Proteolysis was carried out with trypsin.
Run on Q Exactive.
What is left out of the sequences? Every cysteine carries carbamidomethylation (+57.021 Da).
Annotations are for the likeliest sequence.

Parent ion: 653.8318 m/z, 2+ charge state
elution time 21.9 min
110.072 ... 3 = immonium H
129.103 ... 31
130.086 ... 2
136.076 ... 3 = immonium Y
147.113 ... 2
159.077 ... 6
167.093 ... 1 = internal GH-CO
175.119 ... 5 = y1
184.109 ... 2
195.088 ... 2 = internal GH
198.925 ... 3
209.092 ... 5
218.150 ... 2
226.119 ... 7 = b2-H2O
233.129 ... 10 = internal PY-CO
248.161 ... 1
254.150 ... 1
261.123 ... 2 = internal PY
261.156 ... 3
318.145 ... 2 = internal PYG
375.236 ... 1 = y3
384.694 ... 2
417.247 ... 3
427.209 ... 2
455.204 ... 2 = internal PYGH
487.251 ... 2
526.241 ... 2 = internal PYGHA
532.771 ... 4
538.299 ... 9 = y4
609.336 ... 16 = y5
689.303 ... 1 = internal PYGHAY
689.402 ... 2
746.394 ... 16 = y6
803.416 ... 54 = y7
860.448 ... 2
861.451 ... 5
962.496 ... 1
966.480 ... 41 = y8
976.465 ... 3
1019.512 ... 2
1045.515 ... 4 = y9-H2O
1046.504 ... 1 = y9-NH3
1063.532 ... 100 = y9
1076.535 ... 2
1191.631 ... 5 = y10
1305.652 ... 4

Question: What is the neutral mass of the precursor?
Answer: 1305.649 Da = 2 × (m/z − 1.00728).

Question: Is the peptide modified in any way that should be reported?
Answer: No reportable modification.

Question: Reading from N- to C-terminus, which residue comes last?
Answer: That is arginine (R).

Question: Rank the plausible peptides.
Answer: DKPYGHAYTVR (firm, 99%)

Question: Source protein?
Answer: Aminopeptidase (FUT82_09760, A0AAE6IU81, Treponema phagedenis), residues 268 to 278 (not unique: other genes encoding it, 1).

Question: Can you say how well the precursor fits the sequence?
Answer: Referenced to the computed m/z of 653.8306, the error is +1.9 ppm.